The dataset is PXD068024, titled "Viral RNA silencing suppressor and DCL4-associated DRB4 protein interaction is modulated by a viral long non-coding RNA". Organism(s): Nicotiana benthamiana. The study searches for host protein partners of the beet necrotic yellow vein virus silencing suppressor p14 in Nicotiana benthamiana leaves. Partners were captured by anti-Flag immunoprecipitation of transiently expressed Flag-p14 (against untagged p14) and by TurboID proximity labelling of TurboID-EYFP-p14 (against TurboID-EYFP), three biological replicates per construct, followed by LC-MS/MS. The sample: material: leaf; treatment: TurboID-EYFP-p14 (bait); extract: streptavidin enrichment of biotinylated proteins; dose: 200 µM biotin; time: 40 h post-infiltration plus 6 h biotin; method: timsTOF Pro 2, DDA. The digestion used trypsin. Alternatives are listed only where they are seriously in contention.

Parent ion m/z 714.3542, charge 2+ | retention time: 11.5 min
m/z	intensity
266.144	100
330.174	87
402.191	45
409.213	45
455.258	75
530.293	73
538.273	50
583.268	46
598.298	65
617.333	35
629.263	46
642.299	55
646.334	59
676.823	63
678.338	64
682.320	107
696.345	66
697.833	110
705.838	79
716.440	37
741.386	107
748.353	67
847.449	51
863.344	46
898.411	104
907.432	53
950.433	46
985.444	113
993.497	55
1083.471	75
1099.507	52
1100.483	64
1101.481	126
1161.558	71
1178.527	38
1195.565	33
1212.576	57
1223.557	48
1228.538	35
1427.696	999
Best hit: SKLNSSEVFDSSK
Match confidence: 0.99
Elemental formula: C60H98N16O24
Bond coverage: 6 of 12
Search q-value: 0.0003
Neutral mass: 1426.694 Da
Residues whose order the peaks leave open: S1-K2, E7-V8, F9-K13
Fragment annotation:
* 530.293 = b5
* 583.268 = y5
* 617.333 = b6
* 705.838 = parent-NH3²⁺
* 898.411 = y8
* 985.444 = y9
* 1099.507 = y10
* 1195.565 = y11-NH3
* 1212.576 = y11
* 1427.696 = parent